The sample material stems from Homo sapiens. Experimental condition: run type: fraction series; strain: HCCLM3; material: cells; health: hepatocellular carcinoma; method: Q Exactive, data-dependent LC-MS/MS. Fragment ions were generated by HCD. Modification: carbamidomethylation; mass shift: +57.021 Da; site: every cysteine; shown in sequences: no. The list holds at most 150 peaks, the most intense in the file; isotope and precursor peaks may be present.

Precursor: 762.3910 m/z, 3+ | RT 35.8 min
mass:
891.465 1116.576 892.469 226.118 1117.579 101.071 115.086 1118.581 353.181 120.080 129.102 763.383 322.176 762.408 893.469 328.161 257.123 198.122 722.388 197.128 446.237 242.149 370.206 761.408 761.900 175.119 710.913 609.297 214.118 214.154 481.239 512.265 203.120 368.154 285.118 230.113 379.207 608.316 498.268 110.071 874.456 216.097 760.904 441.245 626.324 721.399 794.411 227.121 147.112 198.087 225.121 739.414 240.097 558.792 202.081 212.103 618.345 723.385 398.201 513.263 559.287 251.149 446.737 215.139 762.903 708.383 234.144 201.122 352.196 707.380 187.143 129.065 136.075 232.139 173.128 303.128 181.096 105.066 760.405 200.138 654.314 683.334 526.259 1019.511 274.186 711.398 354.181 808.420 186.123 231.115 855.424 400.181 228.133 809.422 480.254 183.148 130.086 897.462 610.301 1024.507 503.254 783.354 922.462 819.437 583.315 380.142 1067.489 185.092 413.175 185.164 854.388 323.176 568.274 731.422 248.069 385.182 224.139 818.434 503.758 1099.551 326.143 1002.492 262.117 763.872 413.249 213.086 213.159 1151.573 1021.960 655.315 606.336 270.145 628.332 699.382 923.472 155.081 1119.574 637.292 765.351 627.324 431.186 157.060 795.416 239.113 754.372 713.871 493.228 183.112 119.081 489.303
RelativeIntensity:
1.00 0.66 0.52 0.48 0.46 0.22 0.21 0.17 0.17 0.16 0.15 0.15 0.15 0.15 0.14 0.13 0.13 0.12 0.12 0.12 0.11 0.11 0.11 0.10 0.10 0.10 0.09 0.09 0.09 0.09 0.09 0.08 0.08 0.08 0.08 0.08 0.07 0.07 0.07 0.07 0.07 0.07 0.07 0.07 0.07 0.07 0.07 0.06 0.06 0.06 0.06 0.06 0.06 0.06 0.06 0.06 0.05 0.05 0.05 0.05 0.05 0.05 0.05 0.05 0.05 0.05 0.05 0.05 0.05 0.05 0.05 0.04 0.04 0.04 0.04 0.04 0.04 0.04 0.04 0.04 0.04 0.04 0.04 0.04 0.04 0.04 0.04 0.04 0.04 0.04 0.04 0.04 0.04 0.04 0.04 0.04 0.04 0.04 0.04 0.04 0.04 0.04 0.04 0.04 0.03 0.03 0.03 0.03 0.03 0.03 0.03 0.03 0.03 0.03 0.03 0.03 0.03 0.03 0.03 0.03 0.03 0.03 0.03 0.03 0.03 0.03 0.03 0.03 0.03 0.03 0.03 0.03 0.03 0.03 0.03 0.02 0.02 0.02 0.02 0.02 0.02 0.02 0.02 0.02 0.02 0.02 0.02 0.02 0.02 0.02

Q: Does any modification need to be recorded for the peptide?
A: Nope.

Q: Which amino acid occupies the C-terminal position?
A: That is arginine (R).

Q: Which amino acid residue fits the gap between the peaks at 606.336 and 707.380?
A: Spacing 101.044 -> threonine (T), residue mass 101.048.

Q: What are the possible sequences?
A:
1. QLQQQLSNTQPQPSTNIFGR [99%]

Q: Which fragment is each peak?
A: 175.119 [y1], 232.139 [y2], 379.207 [y3], 606.336 [y5], 707.380 [y6], 794.411 [y7], 891.465 [y8], 446.237 [y8^2], 1116.576 [y10], 558.792 [y10^2], 242.149 [b2], 370.206 [b3], 498.268 [b4], 626.324 [b5], 739.414 [b6], 1002.492 [y9-NH3], 1099.551 [y10-NH3], 224.139 [b2-H2O], 225.121 [b2-NH3], 352.196 [b3-H2O], 353.181 [b3-NH3], 480.254 [b4-H2O], 481.239 [b4-NH3], 608.316 [b5-H2O], 609.297 [b5-NH3], 721.399 [b6-H2O], 722.388 [b6-NH3], 808.420 [b7-H2O], 922.462 [b8-H2O], 1024.507 [b9-NH3], 1151.573 [b10-H2O], 101.071 [a1], 214.154 [a2], 173.128 [int LS-CO], 183.112 [int LS-H2O], 185.092 [int PS], 198.087 [int NT-H2O], 198.122 [int QP-CO], 200.138 [int NI-CO], 201.122 [int LS], 202.081 [int SN], 212.103 [int TQ-H2O], 216.097 [int NT], 226.118 [int QP], 228.133 [int NI], 230.113 [int TQ], 257.123 [int QQ], 285.118 [int SNT-H2O], 303.128 [int SNT], 385.182 [int QQQ], 400.181 [int PSTN], 431.186 [int SNTQ], 513.263 [int PSTNI], 120.080 [F immonium], 227.121 [int QP 13C], 354.181 [b3-NH3 13C], 446.737 [y8^2 13C], 610.301 [b5-NH3 13C], 627.324 [b5 13C], 723.385 [b6-NH3 13C], 795.416 [y7 13C], 809.422 [b7-H2O 13C], 892.469 [y8 13C], 893.469 [y8 13C2], 923.472 [b8-H2O 13C], 1117.579 [y10 13C], 1118.581 [y10 13C2]

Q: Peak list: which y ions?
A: y1, y2, y3, y5, y6, y7, y8 and y10.

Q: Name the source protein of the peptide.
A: Mediator of RNA polymerase II transcription subunit 12 (MED12, Q93074), residues 2157 to 2176.

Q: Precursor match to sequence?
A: -2.1 ppm, based on a calculated m/z of 762.3926.